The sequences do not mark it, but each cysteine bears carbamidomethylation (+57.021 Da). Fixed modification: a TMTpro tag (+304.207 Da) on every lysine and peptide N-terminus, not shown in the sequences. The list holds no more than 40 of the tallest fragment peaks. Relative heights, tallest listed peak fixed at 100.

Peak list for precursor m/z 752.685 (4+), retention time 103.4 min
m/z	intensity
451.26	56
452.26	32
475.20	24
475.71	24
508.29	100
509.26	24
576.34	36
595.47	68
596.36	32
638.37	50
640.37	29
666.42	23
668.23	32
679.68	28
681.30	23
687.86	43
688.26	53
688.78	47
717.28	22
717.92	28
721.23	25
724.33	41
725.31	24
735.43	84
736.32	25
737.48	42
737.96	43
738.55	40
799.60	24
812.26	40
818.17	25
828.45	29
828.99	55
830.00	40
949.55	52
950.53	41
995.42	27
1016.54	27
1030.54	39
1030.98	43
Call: LPGYLTPSQLVSLDELPLTASGK (prob. 90%)
Theoretical neutral mass: 3006.7138 Da
Explained intensity: 42%
Protein match: Siderophore biosynthesis non-ribosomal peptide synthetase modules, Bacillibactin synthetase component F (KY5_0303c, A0A291Q0R2)
Taxon: Streptomyces formicae
Neutral mass: 3006.711 Da
Stretches of unproven order: L1-Y4, L5-T6, P7-V11, L13-L16, P17-T19
Assigned peaks: 451.26 is y_1, 508.29 is y_2, 595.47 is y_3, 666.42 is y_4, 724.33 is y_11++, 1030.54 is y_17++, 735.43 is b_4, 949.55 is b_6, 737.48 is b_11++, 1016.54 is b_16++, 828.45 is b_13-H2O++, 509.26 is y_2 13C, 596.36 is y_3 13C, 736.32 is b_4 13C

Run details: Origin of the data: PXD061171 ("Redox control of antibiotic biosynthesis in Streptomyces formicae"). The biological source of the sample is Streptomyces formicae. Sample conditions: material: whole-cell biomass; medium: SFM agar; time: 5 days growth. The enzyme used for digestion was trypsin. The instrument in this experiment was Orbitrap Eclipse; ions were fragmented by CID. Fragment masses are of low resolution, good to about 0.5 m/z.